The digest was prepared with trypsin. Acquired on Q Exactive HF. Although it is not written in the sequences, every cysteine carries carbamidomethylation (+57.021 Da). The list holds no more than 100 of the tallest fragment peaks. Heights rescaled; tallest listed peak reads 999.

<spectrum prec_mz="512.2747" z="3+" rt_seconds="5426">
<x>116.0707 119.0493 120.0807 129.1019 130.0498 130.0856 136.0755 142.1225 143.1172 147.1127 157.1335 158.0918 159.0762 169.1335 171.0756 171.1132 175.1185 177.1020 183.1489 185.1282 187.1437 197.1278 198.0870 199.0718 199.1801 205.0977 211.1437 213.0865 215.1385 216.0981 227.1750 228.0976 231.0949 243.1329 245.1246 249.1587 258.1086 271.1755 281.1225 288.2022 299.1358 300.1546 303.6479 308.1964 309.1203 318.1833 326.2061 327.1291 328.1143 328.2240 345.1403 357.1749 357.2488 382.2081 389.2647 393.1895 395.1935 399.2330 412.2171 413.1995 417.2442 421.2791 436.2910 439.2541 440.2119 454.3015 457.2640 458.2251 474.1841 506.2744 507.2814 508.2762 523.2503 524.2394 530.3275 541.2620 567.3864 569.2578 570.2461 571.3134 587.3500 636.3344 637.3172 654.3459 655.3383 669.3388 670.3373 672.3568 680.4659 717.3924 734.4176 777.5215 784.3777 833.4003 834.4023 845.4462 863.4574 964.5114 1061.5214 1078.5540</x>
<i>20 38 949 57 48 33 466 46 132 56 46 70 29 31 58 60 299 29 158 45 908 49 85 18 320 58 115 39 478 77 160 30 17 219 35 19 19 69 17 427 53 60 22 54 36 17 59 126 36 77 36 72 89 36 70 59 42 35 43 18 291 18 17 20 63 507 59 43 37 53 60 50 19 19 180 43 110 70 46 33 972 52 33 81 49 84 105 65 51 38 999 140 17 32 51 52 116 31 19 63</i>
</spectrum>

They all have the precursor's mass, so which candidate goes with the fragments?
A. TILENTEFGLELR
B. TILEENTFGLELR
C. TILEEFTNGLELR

Answer A: TILENTEFGLELR. b and y ions matched in the spectrum: 15 for A, 11 for B and 10 for C.

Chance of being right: 0.99
Ion assignments: 175.1185 [y1], 288.2022 [y2], 417.2442 [y3], 530.3275 [y4], 587.3500 [y5], 734.4176 [y6], 863.4574 [y7], 964.5114 [y8], 1078.5540 [y9], 717.3924 [y12 2+], 215.1385 [b2], 328.2240 [b3], 457.2640 [b4], 571.3134 [b5], 672.3568 [b6], 158.0918 [y1-NH3], 271.1755 [y2-NH3], 399.2330 [y3-H2O], 845.4462 [y7-H2O], 1061.5214 [y9-NH3], 197.1278 [b2-H2O], 439.2541 [b4-H2O], 654.3459 [b6-H2O], 784.3777 [b7-NH3], 187.1437 [a2], 506.2744 [precursor-H2O 3+], 143.1172 [internal GL-CO], 171.1132 [internal GL], 177.1020 [internal FG-CO], 198.0870 [internal NT-H2O], 199.1801 [internal IL-CO], 205.0977 [internal FG], 213.0865 [internal TE-H2O], 216.0981 [internal NT], 227.1750 [internal IL], 231.0949 [internal TE], 243.1329 [internal LE], 300.1546 [internal GLE], 318.1833 [internal FGL], 327.1291 [internal ENT-H2O], 345.1403 [internal ENT], 357.1749 [internal LEN], 458.2251 [internal LENT], 474.1841 [internal ENTE], 120.0807 [imm F]